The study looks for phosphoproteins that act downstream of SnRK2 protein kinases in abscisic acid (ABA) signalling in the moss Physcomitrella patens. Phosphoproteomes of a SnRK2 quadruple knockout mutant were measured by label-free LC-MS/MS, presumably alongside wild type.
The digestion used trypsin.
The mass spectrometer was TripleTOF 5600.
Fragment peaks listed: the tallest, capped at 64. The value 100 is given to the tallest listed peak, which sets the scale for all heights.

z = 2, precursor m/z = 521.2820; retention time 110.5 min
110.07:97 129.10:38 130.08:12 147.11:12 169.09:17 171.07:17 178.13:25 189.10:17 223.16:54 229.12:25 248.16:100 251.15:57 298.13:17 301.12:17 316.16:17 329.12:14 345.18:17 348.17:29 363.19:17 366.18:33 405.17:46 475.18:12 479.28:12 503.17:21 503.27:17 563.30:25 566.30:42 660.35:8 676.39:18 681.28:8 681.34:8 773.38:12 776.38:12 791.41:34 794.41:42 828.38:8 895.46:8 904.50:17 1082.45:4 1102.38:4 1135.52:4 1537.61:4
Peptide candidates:
- HIDLSIDTK [99%]
Precursor mass error: -0.7 ppm
Cleavages seen: 8 of 8
Precursor neutral mass: 1040.549 Da
Order taken from the database: none
Labelled peaks: 110.07 imm H | 129.10 y1-H2O | 147.11 y1 | 223.16 a2 | 229.12 int. ID | 248.16 y2 | 251.15 b2 | 345.18 y3-H2O | 348.17 b3-H2O | 363.19 y3 | 366.18 b3 | 563.30 y5 | 566.30 b5 | 676.39 y6 | 791.41 y7 | 794.41 b7 | 895.46 b8 | 904.50 y8